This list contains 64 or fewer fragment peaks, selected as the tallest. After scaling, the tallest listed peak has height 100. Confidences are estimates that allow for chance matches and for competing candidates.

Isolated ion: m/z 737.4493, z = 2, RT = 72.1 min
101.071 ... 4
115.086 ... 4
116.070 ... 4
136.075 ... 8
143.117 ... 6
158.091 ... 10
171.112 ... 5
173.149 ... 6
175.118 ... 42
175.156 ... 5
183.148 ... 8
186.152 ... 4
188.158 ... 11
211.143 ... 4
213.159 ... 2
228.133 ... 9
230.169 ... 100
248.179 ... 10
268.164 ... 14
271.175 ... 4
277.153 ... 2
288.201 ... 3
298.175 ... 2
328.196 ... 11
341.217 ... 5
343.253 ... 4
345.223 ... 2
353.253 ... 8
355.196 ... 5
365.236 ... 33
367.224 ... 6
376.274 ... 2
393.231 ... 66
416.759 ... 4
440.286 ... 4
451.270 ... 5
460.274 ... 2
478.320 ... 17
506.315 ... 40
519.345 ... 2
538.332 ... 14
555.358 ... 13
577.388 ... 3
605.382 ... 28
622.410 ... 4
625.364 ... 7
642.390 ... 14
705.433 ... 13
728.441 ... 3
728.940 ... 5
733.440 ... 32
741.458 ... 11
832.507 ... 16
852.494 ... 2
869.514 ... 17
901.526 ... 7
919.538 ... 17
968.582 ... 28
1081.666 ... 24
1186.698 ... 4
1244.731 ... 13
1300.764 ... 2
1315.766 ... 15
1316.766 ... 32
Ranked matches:
1. (+229.16)-YIVQVSPLGIR: confident, 99%
Formula: C66[13C]4H117N16[15N]O17; Explained intensity: 81%; Cleavages seen: 9 of 10; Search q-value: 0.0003; Protein: Cleavage and polyadenylation specificity factor subunit 1 (Cpsf1, Q9EPU4); Location: 615-625; Taxon: Mus musculus; Observed mass: 1472.884 Da; Residues whose order the peaks leave open: P7-L8
What each peak is:
101.071 ... 4 "Q immonium"
115.086 ... 4 "unassigned"
116.070 ... 4 "unassigned"
136.075 ... 8 "Y immonium"
143.117 ... 6 "int. LG-28"
158.091 ... 10 "y1-17"
171.112 ... 5 "int. LG"
173.149 ... 6 "unassigned"
175.118 ... 42 "y1"
175.156 ... 5 "unassigned"
183.148 ... 8 "int. PL-28"
186.152 ... 4 "unassigned"
188.158 ... 11 "unassigned"
211.143 ... 4 "int. PL"
213.159 ... 2 "int. IV"
228.133 ... 9 "int. VQ"
230.169 ... 100 "cleaved tag"
248.179 ... 10 "unassigned"
268.164 ... 14 "int. PLG"
271.175 ... 4 "y2-17"
277.153 ... 2 "unassigned"
288.201 ... 3 "y2"
298.175 ... 2 "int. SPL"
328.196 ... 11 "y3-17"
341.217 ... 5 "int. IVQ"
343.253 ... 4 "unassigned"
345.223 ... 2 "y3"
353.253 ... 8 "unassigned"
355.196 ... 5 "int. SPLG"
365.236 ... 33 "a1"
367.224 ... 6 "unassigned"
376.274 ... 2 "unassigned"
393.231 ... 66 "b1"
416.759 ... 4 "unassigned"
440.286 ... 4 "int. IVQV"
451.270 ... 5 "unassigned"
460.274 ... 2 "unassigned"
478.320 ... 17 "a2"
506.315 ... 40 "b2"
519.345 ... 2 "unassigned"
538.332 ... 14 "y5-17"
555.358 ... 13 "y5"
577.388 ... 3 "a3"
605.382 ... 28 "b3"
622.410 ... 4 "unassigned"
625.364 ... 7 "y6-17"
642.390 ... 14 "y6"
705.433 ... 13 "unassigned"
728.441 ... 3 "parent-18^2"
728.940 ... 5 "parent-17^2"
733.440 ... 32 "b4"
741.458 ... 11 "y7"
832.507 ... 16 "b5"
852.494 ... 2 "y8-17"
869.514 ... 17 "y8"
901.526 ... 7 "b6-18"
919.538 ... 17 "b6"
968.582 ... 28 "y9"
1081.666 ... 24 "y10"
1186.698 ... 4 "b9"
1244.731 ... 13 "unassigned"
1300.764 ... 2 "unassigned"
1315.766 ... 15 "unassigned"
1316.766 ... 32 "unassigned"

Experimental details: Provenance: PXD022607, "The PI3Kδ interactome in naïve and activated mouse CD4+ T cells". Origin (species): Mus musculus. Conditions of this sample: material: CD4+ T cell blasts; extract: streptavidin affinity purification; mixed: p110δ-AviTag vs control pull-down, unstimulated vs TCR-stimulated. Protein cleavage by trypsin. The spectra come from Q Exactive Plus, and fragmentation was by HCD.